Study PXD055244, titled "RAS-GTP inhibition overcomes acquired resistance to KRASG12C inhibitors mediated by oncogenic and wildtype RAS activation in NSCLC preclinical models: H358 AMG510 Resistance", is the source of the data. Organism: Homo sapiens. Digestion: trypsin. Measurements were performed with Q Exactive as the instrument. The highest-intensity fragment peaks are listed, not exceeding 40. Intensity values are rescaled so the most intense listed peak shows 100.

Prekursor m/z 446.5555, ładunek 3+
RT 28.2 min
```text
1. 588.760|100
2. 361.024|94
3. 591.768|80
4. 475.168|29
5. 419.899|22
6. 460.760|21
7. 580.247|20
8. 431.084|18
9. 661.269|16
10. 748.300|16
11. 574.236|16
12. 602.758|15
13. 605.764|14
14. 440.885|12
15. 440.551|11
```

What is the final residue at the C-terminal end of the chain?
Arginine, R.

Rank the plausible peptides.
1. [+304.2071]-RESSVGY[+79.9663]R, 99%

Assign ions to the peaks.
475.17: y(3)
460.76: b(6)^2+
661.27: y(5)
748.30: y(6)
574.24: y(4)
440.89: precursor-NH3^3+
440.55: precursor-H2O^3+

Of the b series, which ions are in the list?
b6.

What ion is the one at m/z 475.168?
The m/z 475.168 peak is y(3), meaning the last 3 residues (GYR), charge 1+.

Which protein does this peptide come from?
Ras and Rab interactor 1 (RIN1, Q13671), residues 289 to 296.

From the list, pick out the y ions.
y3, y4, y5 and y6.